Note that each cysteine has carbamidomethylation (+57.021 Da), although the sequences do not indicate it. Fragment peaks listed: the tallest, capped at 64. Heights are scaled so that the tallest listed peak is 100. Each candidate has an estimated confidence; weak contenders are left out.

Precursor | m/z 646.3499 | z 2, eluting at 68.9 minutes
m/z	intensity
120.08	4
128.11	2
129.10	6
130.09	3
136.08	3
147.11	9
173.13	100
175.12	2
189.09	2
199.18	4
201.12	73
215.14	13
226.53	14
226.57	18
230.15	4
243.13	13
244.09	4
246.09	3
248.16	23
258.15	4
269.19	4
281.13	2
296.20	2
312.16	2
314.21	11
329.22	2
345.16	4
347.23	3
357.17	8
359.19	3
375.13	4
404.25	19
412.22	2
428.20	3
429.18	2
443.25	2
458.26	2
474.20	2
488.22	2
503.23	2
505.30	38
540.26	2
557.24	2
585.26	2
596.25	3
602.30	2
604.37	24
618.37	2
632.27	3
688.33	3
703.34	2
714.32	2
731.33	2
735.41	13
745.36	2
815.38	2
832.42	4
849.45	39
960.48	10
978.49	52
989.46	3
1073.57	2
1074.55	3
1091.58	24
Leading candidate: SLIENMVTGVTK (confidence 99%)
Modified residues: none; Chemical formula: C55H98N14O19S; Precursor error: -0.1 ppm; Matched intensity: 84%; Bonds covered: 10 of 11; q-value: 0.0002; Neutral mass: 1290.685 Da
Ion assignments:
129.10 y1-H2O
130.09 y1-NH3
147.11 y1
173.13 a2
201.12 b2
215.14 int(IE-CO)
230.15 y2-H2O
243.13 int(IE)
244.09 int(EN)
246.09 int(NM)
248.16 y2
258.15 int(VTG)
296.20 b3-H2O
314.21 b3
329.22 y3-H2O
345.16 int(NMV)
347.23 y3
359.19 int(TGVT)
375.13 int(ENM)
404.25 y4
443.25 b4
474.20 int(ENMV)
488.22 int(IENM)
505.30 y5
540.26 b5-NH3
604.37 y6
688.33 b6
735.41 y7
832.42 y8-NH3
849.45 y8
960.48 y9-H2O
978.49 y9
1073.57 y10-H2O
1074.55 y10-NH3
1091.58 y10

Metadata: The specimen is from Fomitopsis pinicola. Proteolytic enzyme: trypsin. Data were collected on Orbitrap Exploris 480.